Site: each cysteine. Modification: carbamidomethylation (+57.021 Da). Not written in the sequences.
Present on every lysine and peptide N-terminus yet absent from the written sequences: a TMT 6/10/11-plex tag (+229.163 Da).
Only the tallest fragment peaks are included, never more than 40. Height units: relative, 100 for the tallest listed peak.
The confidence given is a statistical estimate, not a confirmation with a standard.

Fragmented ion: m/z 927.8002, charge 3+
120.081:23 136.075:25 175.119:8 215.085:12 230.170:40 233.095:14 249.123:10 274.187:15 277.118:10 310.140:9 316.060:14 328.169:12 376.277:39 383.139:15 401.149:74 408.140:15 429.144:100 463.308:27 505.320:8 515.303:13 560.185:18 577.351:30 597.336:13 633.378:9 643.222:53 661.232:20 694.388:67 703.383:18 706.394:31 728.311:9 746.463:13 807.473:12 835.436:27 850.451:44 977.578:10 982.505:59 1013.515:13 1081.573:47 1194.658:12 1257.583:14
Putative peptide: IGDSTFYEDAAEFEGLLPPPEVR
How sure: almost certain
Alternatives: n/a
Calculated mass: 2780.3748 Da
Explained intensity: 33%
Taxon: Rattus norvegicus
Residues whose order the peaks leave open: I1-D3, S4-T5, E8-D9, A10-E14, G15-L16, P19-E21
Matched peaks:
120.081 23 imm(F)
136.075 25 imm(Y)
175.119 8 y1
215.085 12 ?
230.170 40 whole tag
233.095 14 ?
249.123 10 ?
274.187 15 y2
277.118 10 ?
310.140 9 ?
316.060 14 ?
328.169 12 ?
376.277 39 ?
383.139 15 ?
401.149 74 ?
408.140 15 YED internal
429.144 100 ?
463.308 27 ?
505.320 8 ?
515.303 13 b3
560.185 18 ?
577.351 30 ?
597.336 13 y5
633.378 9 ?
643.222 53 ?
661.232 20 ?
694.388 67 y6
703.383 18 b5
706.394 31 ?
728.311 9 ?
746.463 13 ?
807.473 12 y7
835.436 27 ?
850.451 44 b6
977.578 10 y9
982.505 59 ?
1013.515 13 b7
1081.573 47 ?
1194.658 12 ?
1257.583 14 b9

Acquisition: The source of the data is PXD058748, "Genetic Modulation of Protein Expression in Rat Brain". Species: Rattus norvegicus. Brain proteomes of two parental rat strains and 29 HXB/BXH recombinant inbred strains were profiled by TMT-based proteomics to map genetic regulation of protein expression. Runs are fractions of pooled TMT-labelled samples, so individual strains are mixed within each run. Experimental condition: material: whole brain. Digested with trypsin. Run on Orbitrap Fusion, fragmented with HCD.